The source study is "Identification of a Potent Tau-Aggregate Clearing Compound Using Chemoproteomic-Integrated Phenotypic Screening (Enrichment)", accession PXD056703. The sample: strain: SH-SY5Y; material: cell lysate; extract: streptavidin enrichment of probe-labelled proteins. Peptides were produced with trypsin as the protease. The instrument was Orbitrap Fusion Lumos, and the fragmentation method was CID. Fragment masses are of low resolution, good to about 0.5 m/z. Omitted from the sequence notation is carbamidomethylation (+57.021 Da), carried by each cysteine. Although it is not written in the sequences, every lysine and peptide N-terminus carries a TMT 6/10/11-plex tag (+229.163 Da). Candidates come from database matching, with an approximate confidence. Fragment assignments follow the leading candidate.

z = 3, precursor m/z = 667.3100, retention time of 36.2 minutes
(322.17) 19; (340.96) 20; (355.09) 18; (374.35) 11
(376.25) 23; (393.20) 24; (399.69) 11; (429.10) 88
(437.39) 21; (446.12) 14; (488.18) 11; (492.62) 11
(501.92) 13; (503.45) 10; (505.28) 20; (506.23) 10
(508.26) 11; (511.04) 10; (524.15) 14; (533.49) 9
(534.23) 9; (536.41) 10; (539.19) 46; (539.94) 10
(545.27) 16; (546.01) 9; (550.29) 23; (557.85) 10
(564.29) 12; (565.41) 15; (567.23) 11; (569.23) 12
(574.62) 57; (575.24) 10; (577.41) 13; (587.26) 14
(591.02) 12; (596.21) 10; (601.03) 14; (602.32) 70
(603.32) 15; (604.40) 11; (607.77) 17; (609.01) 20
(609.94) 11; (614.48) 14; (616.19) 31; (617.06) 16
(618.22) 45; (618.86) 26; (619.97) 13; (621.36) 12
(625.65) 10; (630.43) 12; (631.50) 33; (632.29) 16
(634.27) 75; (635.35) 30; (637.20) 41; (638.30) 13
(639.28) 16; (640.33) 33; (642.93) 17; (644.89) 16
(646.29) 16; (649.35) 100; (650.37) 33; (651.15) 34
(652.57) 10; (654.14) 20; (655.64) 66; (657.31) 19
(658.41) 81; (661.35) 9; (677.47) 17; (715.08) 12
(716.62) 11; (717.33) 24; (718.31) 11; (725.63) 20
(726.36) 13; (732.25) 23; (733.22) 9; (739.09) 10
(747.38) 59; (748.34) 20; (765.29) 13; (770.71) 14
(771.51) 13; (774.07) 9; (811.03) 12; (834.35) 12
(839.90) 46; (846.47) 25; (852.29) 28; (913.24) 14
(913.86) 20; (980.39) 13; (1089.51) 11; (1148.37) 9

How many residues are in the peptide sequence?
17 residues long.

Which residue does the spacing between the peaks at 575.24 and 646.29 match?
A gap of 71.05 fits alanine (A), residue mass 71.04.

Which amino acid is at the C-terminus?
Arginine, i.e. R.

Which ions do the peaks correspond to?
y2 +FR = 322.17, y4 +NN = 550.29, y5 +S = 637.20, y6 +Q = 765.29, y7 +S = 852.29, y9 +GA = 980.39, b2 +DT = 446.12, b3 +E = 575.24, b4 +A = 646.29, b5 +T = 747.38, b9^2 = 539.19, b10 +A = 1148.37, b10^2 = 574.62, b11^2 +S = 618.22, b15^2 = 839.90, b6 or y7-H2O = 834.35, y5 iso1 = 638.30, b5 iso1 = 748.34

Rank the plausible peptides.
DTEATSGEGASQSNNFR (prob. 0.99)

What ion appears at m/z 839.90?
m/z: 839.90 | Ion: b15^2 | Description: the first 15 residues (DTEATSGEGASQSNN), charge 2+

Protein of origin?
Zinc finger protein 618 (ZNF618, Q5T7W0), residues 171 to 187.

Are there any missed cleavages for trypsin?
None present.